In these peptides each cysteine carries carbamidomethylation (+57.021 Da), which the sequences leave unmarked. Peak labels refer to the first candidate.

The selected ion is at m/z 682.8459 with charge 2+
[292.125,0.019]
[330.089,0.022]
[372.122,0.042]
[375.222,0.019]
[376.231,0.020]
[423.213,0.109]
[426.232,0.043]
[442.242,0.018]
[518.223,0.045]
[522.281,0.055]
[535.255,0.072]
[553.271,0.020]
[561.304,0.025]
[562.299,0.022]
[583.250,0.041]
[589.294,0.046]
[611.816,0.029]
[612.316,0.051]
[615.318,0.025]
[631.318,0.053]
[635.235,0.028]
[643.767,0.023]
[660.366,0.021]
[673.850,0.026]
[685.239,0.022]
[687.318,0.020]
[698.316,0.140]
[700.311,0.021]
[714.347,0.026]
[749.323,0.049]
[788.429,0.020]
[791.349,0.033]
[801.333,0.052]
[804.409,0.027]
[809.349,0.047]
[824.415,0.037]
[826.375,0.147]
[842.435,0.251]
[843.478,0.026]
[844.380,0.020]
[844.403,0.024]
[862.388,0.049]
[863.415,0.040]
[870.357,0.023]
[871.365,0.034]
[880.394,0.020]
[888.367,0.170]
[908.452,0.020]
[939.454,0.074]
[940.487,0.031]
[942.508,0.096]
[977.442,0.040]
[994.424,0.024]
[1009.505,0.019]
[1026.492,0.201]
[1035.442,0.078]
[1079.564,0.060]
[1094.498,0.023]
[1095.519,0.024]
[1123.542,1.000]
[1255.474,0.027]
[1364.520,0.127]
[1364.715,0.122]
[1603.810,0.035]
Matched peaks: y(3) = 375.222 | b(5) = 426.232 | y(4)-NH3 = 518.223 | y(4) = 535.255 | y(9)-H2O 2+ = 553.271 | int PSIQY = 589.294 | y(10) 2+ = 611.816 | y(5) = 698.316 | int PSIQYC = 749.323 | y(6)-NH3 = 809.349 | y(6) = 826.375 | y(7) = 939.454 | y(8) = 1026.492 | y(9) = 1123.542
Interpretation: AAVPSIQYCLDK - 0.99
PTMs: only the fixed ones
Elemental formula: C60H97N15O19S
Backbone bonds with an ion: 8 of 11
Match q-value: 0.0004
Residues the ladder does not order: L10-K12

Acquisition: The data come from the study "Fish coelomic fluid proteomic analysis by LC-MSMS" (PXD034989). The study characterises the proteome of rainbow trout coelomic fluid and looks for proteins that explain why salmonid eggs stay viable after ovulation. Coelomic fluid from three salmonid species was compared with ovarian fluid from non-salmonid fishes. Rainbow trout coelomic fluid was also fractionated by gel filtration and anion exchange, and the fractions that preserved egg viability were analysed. Digestion: trypsin. Data were collected on timsTOF Pro.